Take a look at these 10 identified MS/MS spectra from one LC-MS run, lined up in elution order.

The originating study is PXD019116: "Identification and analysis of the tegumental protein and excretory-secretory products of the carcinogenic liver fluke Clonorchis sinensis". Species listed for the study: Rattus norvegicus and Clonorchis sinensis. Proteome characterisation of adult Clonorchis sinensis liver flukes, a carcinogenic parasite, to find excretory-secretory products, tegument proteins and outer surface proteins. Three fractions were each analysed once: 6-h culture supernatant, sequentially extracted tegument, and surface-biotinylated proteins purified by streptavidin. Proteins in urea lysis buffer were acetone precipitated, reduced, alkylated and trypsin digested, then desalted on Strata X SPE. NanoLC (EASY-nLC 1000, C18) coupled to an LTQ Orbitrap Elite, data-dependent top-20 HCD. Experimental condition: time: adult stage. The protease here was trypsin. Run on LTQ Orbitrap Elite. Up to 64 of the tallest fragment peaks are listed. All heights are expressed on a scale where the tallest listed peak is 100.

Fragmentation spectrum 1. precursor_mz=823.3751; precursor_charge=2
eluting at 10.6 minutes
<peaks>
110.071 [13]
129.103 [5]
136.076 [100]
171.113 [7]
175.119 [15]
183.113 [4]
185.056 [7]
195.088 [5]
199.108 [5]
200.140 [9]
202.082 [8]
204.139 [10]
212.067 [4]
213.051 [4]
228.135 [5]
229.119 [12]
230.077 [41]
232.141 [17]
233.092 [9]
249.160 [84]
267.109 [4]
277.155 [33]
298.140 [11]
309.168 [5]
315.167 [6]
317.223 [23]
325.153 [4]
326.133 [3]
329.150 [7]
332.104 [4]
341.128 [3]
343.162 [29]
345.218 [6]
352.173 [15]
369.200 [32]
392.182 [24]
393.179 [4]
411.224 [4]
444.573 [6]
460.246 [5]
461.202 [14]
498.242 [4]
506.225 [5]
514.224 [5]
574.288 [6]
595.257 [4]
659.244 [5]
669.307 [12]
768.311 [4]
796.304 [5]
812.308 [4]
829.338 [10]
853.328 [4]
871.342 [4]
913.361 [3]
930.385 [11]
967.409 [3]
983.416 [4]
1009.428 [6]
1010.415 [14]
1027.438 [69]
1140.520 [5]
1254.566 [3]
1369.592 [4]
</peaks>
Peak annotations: 175.12 (y1 +R) | 232.14 (y2 +G) | 369.20 (y3 +H) | 498.24 (y4 +E) | 669.31 (y6 +GN) | 829.34 (y7 +C[Carbamidomethyl]) | 930.39 (y8 +T) | 1027.44 (y9 +P) | 514.22 (y9²⁺) | 1140.52 (y10 +L) | 1254.57 (y11 +N) | 1369.59 (y12 +D) | 277.16 (b2 +YL) | 392.18 (b3 +D) | 506.23 (b4 +N) | 352.17 (y3-NH3) | 595.26 (y5-NH3) | 812.31 (y7-NH3) | 913.36 (y8-NH3) | 1009.43 (y9-H2O) | 1010.42 (y9-NH3) | 249.16 (a2) | 171.11 (int PT-CO) | 195.09 (int HG) | 199.11 (int PT) | 200.14 (int NL-CO) | 202.08 (int DN-CO) | 228.14 (int NL) | 229.12 (int LD) | 230.08 (int DN) | 267.11 (int EH) | 332.10 (int C[Carbamidomethyl]GN) | 343.16 (int LDN) | 659.24 (int PTC[Carbamidomethyl]GNE) | 110.07 (immonium H) | 136.08 (immonium Y)
Proposed peptide: YLDNLPTC[Carbamidomethyl]GNEHGR (confident)
Modifications: carbamidomethylation on C8
Chemical formula: C68H104N22O24S
Calculated mass: 1644.7315 Da
Bonds covered: 11 of 13
Residues whose order the peaks leave open: Y1-L2, G9-N10

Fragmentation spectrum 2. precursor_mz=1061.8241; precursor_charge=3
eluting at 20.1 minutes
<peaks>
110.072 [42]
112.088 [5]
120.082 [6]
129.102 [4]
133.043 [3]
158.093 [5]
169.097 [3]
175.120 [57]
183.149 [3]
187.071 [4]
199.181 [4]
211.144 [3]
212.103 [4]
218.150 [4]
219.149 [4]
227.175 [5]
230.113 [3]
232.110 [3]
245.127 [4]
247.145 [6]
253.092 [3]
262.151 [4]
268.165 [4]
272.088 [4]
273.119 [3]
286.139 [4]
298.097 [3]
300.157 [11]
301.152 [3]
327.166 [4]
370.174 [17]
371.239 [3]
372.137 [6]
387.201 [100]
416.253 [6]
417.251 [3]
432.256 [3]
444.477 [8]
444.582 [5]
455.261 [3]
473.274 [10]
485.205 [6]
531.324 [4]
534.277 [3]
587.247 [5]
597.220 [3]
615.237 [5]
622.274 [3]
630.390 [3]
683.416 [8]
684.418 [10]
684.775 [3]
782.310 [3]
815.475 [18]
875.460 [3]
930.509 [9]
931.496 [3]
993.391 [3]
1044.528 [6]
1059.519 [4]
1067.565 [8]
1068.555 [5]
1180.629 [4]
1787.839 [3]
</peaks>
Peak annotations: 175.12 (y1 +R) | 262.15 (y2 +S) | 432.26 (y4 +AV) | 531.32 (y5 +V) | 630.39 (y6 +V) | 815.48 (y8 +GQ) | 930.51 (y9 +D) | 1067.57 (y10 +H) | 534.28 (y10²⁺) | 1180.63 (y11 +L) | 615.24 (b6) | 158.09 (y1-NH3) | 245.13 (y2-NH3) | 272.09 (b3-H2O) | 597.22 (b6-H2O) | 993.39 (b17-H2O²⁺) | 622.27 (int PNC[Carbamidomethyl]IH) | 782.31 (int PNC[Carbamidomethyl]IHC[Carbamidomethyl]) | 110.07 (immonium H) | 112.09 (immonium R-NH3) | 133.04 (immonium C(cam))
Proposed peptide: DSSSTHPNC[Carbamidomethyl]IHC[Carbamidomethyl]VYDETLHDGQVVAVSR (fairly confident)
Modifications: carbamidomethylation on C9 and carbamidomethylation on C12
Chemical formula: C131H203N41O48S2
Calculated mass: 3182.4146 Da
Bonds covered: 10 of 27
Residues whose order the peaks leave open: D1-H6, P7-T17, G21-Q22, A25-V26

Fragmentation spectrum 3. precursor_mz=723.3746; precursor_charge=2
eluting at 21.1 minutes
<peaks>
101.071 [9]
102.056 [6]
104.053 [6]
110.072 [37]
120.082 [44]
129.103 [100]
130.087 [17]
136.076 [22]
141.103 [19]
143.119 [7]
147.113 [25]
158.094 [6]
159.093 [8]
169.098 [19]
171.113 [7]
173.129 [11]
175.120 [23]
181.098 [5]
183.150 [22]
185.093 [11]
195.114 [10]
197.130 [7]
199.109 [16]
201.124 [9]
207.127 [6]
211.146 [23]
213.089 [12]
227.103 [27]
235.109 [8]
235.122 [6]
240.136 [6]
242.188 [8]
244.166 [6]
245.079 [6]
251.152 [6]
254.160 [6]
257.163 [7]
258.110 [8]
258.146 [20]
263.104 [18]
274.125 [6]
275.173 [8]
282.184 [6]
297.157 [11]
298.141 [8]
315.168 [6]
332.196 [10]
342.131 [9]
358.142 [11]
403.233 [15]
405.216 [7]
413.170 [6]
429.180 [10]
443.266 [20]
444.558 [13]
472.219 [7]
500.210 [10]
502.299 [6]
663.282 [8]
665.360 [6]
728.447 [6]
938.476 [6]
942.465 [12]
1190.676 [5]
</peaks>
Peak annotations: 147.11 (y1 +K) | 275.17 (y2 +Q) | 332.20 (y3 +G) | 403.23 (y4 +A) | 502.30 (y5 +V) | 665.36 (y6 +Y) | 938.48 (y9 +MAA) | 211.15 (b2 +LP) | 282.18 (b3 +A) | 129.10 (y1-H2O) | 130.09 (y1-NH3) | 257.16 (y2-H2O) | 258.15 (y2-NH3) | 315.17 (y3-NH3) | 183.15 (a2) | 274.13 (int MAA) | 298.14 (int APE) | 358.14 (int PEM) | 405.22 (int AAYV) | 429.18 (int APEM) | 663.28 (int PEMAAY) | 101.07 (immonium Q) | 102.06 (immonium E) | 104.05 (immonium M) | 136.08 (immonium Y)
Proposed peptide: LPAPEMAAYVAGQK (confident)
Modifications: none
Chemical formula: C65H104N16O19S
Calculated mass: 1444.7384 Da
Bonds covered: 9 of 13
Residues whose order the peaks leave open: L1-P2, P4-E5, M6-A8

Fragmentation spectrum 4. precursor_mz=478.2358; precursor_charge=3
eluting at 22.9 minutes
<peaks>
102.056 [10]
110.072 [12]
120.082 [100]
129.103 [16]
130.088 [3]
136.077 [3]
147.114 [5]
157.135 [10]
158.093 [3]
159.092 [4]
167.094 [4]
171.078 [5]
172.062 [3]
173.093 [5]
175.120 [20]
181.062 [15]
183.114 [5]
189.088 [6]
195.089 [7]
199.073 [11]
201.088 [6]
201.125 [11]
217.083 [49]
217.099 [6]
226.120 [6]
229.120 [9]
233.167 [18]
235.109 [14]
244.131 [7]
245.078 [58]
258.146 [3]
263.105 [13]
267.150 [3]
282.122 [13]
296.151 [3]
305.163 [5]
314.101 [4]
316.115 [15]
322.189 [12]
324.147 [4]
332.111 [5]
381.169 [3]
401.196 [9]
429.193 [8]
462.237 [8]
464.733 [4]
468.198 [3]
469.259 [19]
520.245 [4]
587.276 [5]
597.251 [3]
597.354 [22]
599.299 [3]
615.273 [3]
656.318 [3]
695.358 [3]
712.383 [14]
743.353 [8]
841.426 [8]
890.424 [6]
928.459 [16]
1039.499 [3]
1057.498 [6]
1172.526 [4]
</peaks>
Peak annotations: 175.12 (y1 +R) | 322.19 (y2 +F) | 469.26 (y3 +F) | 597.35 (y4 +K) | 712.38 (y5 +D) | 841.43 (y6 +E) | 928.46 (y7 +S) | 464.73 (y7²⁺) | 1057.50 (y8 +E) | 1172.53 (y9 +D) | 158.09 (y1-NH3) | 305.16 (y2-NH3) | 695.36 (y5-NH3) | 1039.50 (y8-H2O) | 520.25 (y8-H2O²⁺) | 233.17 (a2) | 314.10 (int DES-H2O) | 332.11 (int DES) | 102.06 (immonium E) | 120.08 (immonium F)
Proposed peptide: LFDESEDKFFR (confident)
Modifications: none
Chemical formula: C66H93N15O21
Calculated mass: 1431.6670 Da
Bonds covered: 9 of 10
Residues whose order the peaks leave open: L1-F2

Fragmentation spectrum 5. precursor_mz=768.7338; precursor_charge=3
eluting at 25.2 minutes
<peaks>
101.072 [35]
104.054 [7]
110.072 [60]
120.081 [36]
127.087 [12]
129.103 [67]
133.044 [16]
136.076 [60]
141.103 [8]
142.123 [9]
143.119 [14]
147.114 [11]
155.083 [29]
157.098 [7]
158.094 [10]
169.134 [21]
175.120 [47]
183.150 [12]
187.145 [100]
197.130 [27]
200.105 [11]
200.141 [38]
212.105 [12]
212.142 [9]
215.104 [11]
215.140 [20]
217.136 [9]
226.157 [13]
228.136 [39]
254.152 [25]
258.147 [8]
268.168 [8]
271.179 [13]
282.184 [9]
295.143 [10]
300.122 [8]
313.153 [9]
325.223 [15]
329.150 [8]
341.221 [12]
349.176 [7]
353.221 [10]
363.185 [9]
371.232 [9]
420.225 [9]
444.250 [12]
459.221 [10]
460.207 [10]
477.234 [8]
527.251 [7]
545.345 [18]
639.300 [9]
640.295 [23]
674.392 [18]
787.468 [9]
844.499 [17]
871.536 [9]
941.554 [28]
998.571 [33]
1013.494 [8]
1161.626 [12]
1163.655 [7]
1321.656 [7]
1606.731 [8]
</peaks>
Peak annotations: 175.12 (y1 +R) | 545.35 (y5) | 674.39 (y6 +E) | 787.47 (y7 +L) | 844.50 (y8 +G) | 941.55 (y9 +P) | 998.57 (y10 +G) | 1161.63 (y11 +Y) | 1321.66 (y12 +C[Carbamidomethyl]) | 444.25 (b4) | 158.09 (y1-NH3) | 271.18 (y2-NH3) | 212.14 (b2-H2O) | 212.11 (int GPG) | 258.15 (int SGL) | 268.17 (int PGL) | 295.14 (int PSQ-H2O) | 300.12 (int DPS) | 313.15 (int PSQ) | 371.23 (int SGLL) | 101.07 (immonium Q) | 133.04 (immonium C(cam)) | 136.08 (immonium Y)
Proposed peptide: TKVDPSQVQC[Carbamidomethyl]YGPGLESGLLR (confident)
Modifications: carbamidomethylation on C10
Chemical formula: C99H162N28O33S
Calculated mass: 2303.1580 Da
Bonds covered: 10 of 20
Residues whose order the peaks leave open: T1-D4, P5-Q9, S17-L20

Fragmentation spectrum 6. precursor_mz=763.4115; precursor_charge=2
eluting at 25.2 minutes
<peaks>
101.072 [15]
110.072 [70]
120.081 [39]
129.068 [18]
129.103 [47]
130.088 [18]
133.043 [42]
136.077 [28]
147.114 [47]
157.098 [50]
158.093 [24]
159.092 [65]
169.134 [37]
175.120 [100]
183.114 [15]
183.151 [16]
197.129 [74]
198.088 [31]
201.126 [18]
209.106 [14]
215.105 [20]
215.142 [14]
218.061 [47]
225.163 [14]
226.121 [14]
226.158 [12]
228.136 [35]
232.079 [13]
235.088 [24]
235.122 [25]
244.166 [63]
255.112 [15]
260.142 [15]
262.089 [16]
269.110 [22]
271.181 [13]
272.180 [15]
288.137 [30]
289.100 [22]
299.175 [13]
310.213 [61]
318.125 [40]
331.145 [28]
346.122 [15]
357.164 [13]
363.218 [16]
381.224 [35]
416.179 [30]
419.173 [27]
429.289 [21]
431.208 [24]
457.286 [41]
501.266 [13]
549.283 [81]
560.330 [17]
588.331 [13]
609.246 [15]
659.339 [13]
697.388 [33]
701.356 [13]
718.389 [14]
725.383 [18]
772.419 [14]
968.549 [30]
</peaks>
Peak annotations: 147.11 (y1 +K) | 244.17 (y2 +P) | 381.22 (y3 +H) | 659.34 (y5 +FM) | 772.42 (y6 +I) | 968.55 (y8 +PV) | 157.10 (b2 +VG) | 228.14 (b3 +A) | 130.09 (y1-NH3) | 226.16 (y2-H2O) | 363.22 (y3-H2O) | 129.10 (a2) | 289.10 (int GAC[Carbamidomethyl]) | 310.21 (int LPV) | 331.15 (int C[Carbamidomethyl]GL) | 346.12 (int GAC[Carbamidomethyl]G) | 416.18 (int FMH) | 457.29 (int PVIF) | 725.38 (int PVIFMH) | 110.07 (immonium H) | 120.08 (immonium F) | 133.04 (immonium C(cam))
Proposed peptide: VGAC[Carbamidomethyl]GLPVIFMHPK (confident)
Modifications: carbamidomethylation on C4
Chemical formula: C70H112N18O16S2
Calculated mass: 1524.7945 Da
Bonds covered: 8 of 13
Species: Clonorchis sinensis
Residues whose order the peaks leave open: V1-G2, C4-L6, P7-V8, F10-M11

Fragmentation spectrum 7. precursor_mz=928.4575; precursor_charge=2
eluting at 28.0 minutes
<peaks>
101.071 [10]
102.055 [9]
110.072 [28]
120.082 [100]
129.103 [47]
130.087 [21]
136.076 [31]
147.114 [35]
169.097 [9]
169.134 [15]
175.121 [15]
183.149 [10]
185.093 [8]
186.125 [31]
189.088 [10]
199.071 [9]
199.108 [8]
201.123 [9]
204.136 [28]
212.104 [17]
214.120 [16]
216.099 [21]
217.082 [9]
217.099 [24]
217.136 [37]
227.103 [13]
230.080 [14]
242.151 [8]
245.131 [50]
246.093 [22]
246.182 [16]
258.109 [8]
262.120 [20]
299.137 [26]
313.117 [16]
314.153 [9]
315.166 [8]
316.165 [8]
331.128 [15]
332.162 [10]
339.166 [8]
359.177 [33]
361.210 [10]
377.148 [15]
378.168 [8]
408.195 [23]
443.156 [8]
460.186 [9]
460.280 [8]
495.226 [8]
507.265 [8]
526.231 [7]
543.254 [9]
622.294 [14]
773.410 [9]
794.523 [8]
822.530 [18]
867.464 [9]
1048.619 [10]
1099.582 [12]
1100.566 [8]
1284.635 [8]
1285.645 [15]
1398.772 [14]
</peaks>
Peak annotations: 147.11 (y1 +K) | 246.18 (y2 +V) | 361.21 (y3 +D) | 460.28 (y4 +V) | 867.46 (y7 +PFY) | 262.12 (b2 +FN) | 377.15 (b3 +D) | 129.10 (y1-H2O) | 130.09 (y1-NH3) | 460.19 (b4-H2O) | 299.14 (int PNS) | 313.12 (int NDT-H2O) | 314.15 (int SPF-H2O) | 315.17 (int TNV) | 331.13 (int NDT) | 332.16 (int SPF) | 378.17 (int YVD) | 408.20 (int PFY) | 495.23 (int SPFY) | 507.27 (int PFYV) | 622.29 (int PFYVD) | 120.08 (immonium F) | 136.08 (immonium Y)
Proposed peptide: FNDTNVPNSPFYVDVK (fairly confident)
Modifications: none
Chemical formula: C85H122N20O27
Calculated mass: 1854.8788 Da
Bonds covered: 7 of 15
Residues whose order the peaks leave open: F1-N2, T4-S9, P10-Y12

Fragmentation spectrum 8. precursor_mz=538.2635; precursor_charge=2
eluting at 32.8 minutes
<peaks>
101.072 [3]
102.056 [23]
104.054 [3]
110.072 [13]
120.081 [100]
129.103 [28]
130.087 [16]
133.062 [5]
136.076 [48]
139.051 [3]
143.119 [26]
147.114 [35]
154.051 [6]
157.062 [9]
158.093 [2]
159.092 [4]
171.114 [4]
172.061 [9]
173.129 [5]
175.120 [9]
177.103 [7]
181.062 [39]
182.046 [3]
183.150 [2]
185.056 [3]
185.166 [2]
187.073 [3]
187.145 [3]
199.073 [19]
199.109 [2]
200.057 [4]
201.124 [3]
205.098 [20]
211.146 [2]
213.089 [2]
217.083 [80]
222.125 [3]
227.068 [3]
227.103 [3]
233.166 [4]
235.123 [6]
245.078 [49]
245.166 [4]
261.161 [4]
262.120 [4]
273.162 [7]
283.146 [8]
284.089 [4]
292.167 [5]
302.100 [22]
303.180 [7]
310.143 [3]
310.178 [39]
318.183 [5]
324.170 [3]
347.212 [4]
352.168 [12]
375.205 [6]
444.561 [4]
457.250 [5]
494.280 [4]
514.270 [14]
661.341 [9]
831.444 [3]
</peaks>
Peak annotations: 147.11 (y1 +K) | 310.18 (y2 +Y) | 457.25 (y3 +F) | 514.27 (y4 +G) | 661.34 (y5 +F) | 831.44 (y7 +GL) | 245.08 (b2 +DE) | 302.10 (b3 +G) | 129.10 (y1-H2O) | 130.09 (y1-NH3) | 292.17 (y2-H2O) | 227.07 (b2-H2O) | 284.09 (b3-H2O) | 217.08 (a2) | 143.12 (int GL-CO) | 171.11 (int GL) | 177.10 (int FG-CO) | 187.07 (int EG) | 205.10 (int FG) | 233.17 (int LF-CO) | 261.16 (int LF) | 318.18 (int GLF) | 352.17 (int FGF) | 375.21 (int GLFG) | 102.06 (immonium E) | 120.08 (immonium F) | 136.08 (immonium Y)
Proposed peptide: DEGLFGFYK (confident)
Modifications: none
Chemical formula: C52H70N10O15
Calculated mass: 1074.5022 Da
Bonds covered: 7 of 8
Residues whose order the peaks leave open: D1-E2

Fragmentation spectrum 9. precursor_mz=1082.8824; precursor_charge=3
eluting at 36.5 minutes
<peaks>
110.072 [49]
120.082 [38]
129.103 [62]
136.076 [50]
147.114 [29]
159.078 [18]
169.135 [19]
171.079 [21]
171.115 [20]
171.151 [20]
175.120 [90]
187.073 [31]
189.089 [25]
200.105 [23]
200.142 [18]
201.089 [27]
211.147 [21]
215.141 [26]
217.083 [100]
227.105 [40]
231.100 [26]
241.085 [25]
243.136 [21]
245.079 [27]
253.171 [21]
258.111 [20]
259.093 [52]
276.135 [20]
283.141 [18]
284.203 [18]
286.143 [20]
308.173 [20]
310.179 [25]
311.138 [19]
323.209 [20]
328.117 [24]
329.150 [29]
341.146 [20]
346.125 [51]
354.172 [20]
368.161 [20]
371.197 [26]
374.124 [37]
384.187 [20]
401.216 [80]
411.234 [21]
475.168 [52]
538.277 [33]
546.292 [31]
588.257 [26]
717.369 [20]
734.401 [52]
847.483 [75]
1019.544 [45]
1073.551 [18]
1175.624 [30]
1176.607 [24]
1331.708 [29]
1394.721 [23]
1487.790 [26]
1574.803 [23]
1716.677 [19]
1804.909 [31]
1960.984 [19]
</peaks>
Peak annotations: 175.12 (y1 +R) | 401.22 (y3 +PE) | 538.28 (y4 +H) | 734.40 (y6 +PV) | 847.48 (y7 +L) | 1019.54 (y9 +GD) | 1175.62 (y11 +GV) | 1331.71 (y13 +GV) | 1487.79 (y15 +GV) | 1574.80 (y16 +S) | 1804.91 (y18 +TE) | 1960.98 (y20 +GV) | 217.08 (b2 +TD) | 346.13 (b3 +E) | 475.17 (b4 +E) | 588.26 (b5 +L) | 384.19 (y3-NH3) | 717.37 (y6-NH3) | 328.12 (b3-H2O) | 189.09 (a2) | 159.08 (int GE-CO) | 171.12 (int LG) | 187.07 (int GE) | 200.11 (int QA) | 201.09 (int EA) | 211.15 (int LP) | 215.14 (int EL-CO) | 227.11 (int PE) | 231.10 (int TE) | 243.14 (int EL) | 245.08 (int DE) | 258.11 (int EQ) | 259.09 (int EE) | 286.14 (int GDL) | 311.14 (int AEQ-H2O) | 329.15 (int AEQ) | 371.20 (int LGEA) | 110.07 (immonium H)
Proposed peptide: TDEELLGEAEQAGVTESGVGVGVGDLPVHPER (confident)
Modifications: none
Chemical formula: C137H220N38O53
Calculated mass: 3245.5688 Da
Bonds covered: 16 of 31
Species: Clonorchis sinensis
Residues whose order the peaks leave open: T1-D2, L6-A12, G13-V14, T15-E16, G18-V19, G20-V21, G22-V23, G24-D25, P27-V28, P30-E31

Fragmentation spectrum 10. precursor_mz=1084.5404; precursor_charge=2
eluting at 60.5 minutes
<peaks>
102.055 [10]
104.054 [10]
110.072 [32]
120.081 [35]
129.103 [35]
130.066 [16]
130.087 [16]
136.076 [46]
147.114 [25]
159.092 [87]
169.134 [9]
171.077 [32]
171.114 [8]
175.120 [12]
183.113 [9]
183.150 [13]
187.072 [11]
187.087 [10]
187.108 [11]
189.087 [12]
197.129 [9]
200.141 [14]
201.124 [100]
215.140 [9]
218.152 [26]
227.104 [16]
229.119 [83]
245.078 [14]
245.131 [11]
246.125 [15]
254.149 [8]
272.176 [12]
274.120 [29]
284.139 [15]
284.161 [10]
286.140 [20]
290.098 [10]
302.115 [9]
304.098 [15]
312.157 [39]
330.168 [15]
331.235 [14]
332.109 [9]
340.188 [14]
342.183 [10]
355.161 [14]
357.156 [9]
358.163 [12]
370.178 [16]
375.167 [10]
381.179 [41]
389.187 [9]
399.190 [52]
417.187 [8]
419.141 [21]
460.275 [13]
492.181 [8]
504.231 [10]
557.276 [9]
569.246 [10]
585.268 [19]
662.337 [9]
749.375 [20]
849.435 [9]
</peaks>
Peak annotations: 147.11 (y1 +K) | 218.15 (y2 +A) | 331.24 (y3 +L) | 460.28 (y4 +E) | 662.34 (y6 +SD) | 749.38 (y7 +S) | 229.12 (b2 +DL) | 330.17 (b3 +T) | 129.10 (y1-H2O) | 130.09 (y1-NH3) | 200.14 (y2-H2O) | 312.16 (b3-H2O) | 399.19 (b4-H2O) | 585.27 (b5-H2O) | 201.12 (a2) | 171.08 (int TS-H2O) | 171.11 (int GL) | 187.11 (int VS) | 189.09 (int TS) | 197.13 (int LT-H2O) | 215.14 (int LT) | 245.08 (int DE) | 246.13 (int SW-CO) | 274.12 (int SW) | 286.14 (int DGL) | 290.10 (int SSD) | 304.10 (int MDG) | 332.11 (int SDE) | 357.16 (int TSW-H2O) | 358.16 (int DEL) | 375.17 (int TSW) | 419.14 (int SSDE) | 102.06 (immonium E) | 104.05 (immonium M) | 159.09 (immonium W)
Proposed peptide: DLTSWISTMDGLVSSDELAK (fairly confident)
Modifications: none
Chemical formula: C93H150N22O35S
Calculated mass: 2167.0355 Da
Bonds covered: 8 of 19
Residues whose order the peaks leave open: D1-L2, S4-V13, S15-D16